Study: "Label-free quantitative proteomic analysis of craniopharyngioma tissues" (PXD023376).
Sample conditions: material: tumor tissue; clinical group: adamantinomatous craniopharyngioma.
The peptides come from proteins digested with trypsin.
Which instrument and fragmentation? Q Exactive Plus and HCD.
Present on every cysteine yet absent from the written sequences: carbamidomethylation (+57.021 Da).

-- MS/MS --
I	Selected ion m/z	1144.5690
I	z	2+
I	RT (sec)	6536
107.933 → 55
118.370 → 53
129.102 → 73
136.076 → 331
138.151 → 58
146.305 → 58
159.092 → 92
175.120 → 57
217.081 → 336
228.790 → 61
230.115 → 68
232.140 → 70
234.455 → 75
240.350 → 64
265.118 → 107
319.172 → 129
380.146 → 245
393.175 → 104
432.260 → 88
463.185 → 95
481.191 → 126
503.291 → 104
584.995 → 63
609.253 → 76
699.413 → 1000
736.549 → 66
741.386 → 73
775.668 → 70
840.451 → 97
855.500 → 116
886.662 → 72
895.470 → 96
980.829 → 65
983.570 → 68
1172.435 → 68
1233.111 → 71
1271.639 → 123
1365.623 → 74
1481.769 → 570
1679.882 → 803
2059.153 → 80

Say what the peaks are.
175.120 y1 +R
232.140 y2 +G
319.172 y3 +S
432.260 y4 +L
503.291 y5 +A
699.413 y7 +PV
855.500 y9 +GV
983.570 y10 +Q
1271.639 y12 +QC
1481.769 y14 +PI
741.386 y14^2+
1679.882 y16 +PT
840.451 y16^2+
217.081 b2 +SE
380.146 b3 +Y
481.191 b4 +T
609.253 b5 +Q
895.470 y17-H2O^2+
463.185 b4-H2O
230.115 int(TQ)
265.118 int(YT)
393.175 int(YTQ)
136.076 Imm-Y

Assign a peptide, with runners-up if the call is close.
SEYTQPTPIQCQGVPVALSGR - very strong, 99%

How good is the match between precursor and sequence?
From the calculated m/z, 1144.5706, an error of -1.4 ppm follows.

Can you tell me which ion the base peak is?
The peak at m/z 699.413 is assigned to y7, which represents the last 7 residues (PVALSGR), charge 1+.